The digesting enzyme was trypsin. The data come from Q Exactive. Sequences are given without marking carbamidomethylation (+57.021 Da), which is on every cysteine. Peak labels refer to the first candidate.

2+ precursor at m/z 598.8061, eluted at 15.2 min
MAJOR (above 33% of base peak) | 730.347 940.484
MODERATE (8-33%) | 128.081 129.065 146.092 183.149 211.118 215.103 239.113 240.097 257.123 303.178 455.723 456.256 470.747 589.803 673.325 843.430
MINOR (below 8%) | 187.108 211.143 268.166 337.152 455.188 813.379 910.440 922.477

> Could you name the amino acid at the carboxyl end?
Arginine, symbol R.

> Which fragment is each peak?
183.149 int PL-CO, 211.143 int PL, 239.113 b2-H2O, 240.097 b2-NH3, 257.123 b2, 268.166 int PLG, 303.178 y2, 337.152 b3-NH3, 470.747 y9(2+), 589.803 parent-H2O(2+), 673.325 y6, 730.347 y7, 843.430 y8, 922.477 y9-H2O, 940.484 y9

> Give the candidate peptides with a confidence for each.
QQPLGPSGEQR [0.99]

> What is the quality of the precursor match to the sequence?
By calculation the m/z is 598.8046, which means an error of +2.6 ppm.

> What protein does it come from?
Ladinin 1 (A0A8C0QCZ5), residues 283 to 293 (other genes whose proteins hold it: 7).

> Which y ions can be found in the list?
y2, y6, y7, y8 and y9.